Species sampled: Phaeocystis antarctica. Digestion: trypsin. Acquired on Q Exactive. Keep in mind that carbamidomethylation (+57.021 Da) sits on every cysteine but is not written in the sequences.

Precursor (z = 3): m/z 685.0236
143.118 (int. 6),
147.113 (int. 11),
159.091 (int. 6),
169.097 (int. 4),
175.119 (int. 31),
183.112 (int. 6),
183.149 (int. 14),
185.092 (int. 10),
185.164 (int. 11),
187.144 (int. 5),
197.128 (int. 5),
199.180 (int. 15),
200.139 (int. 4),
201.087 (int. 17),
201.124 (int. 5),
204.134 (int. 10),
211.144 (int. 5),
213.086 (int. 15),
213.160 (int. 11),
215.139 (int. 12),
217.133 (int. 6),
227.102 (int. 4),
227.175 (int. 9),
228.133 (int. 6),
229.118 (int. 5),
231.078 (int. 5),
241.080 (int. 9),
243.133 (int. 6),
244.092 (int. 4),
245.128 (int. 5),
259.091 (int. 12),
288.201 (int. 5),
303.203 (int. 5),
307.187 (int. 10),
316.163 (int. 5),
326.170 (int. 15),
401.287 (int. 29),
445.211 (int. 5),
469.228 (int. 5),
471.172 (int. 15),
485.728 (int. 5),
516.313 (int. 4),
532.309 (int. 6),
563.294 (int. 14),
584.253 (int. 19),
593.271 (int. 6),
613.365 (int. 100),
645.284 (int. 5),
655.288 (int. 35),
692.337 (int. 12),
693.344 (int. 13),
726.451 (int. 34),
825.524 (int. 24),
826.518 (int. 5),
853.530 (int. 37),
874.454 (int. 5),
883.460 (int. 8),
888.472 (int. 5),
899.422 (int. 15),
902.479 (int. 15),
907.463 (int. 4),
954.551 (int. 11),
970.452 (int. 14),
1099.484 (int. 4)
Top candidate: DPEEIAPFAEEVLPDLIR
Confidence: 99%
Mods: none; Formula: C93H145N21O31; Calculated monoisotopic mass: 2052.0415 Da; Error: +3.6 ppm; Backbone bonds with an ion: 14 of 17; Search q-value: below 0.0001; Order taken from the database: D1-P2, P7-F8
Identified fragments: {"AP internal": 169.097, "y1": 175.119, "LP-CO internal": 183.149, "a2": 185.092, "VL-CO internal": 185.164, "LI-CO internal": 199.180, "AE internal": 201.087, "EV-CO internal": 201.124, "LP internal": 211.144, "b2": 213.086, "VL internal": 213.160, "EI-CO internal": 215.139, "PF-CO internal": 217.133, "PE internal": 227.102, "LI internal": 227.175, "EV internal": 229.118, "EE-H2O internal": 241.080, "EI internal": 243.133, "PF internal": 245.128, "EE internal": 259.091, "y2": 288.201, "y5++": 307.187, "APF internal": 316.163, "LPD internal": 326.170, "y3": 401.287, "PFAE internal": 445.211, "PEEI internal": 469.228, "b4": 471.172, "y4": 516.313, "b5": 584.253, "y5": 613.365, "b6": 655.288, "y6": 726.451, "y7": 825.524, "b8": 899.422, "y8": 954.551, "b9": 970.452, "b10": 1099.484}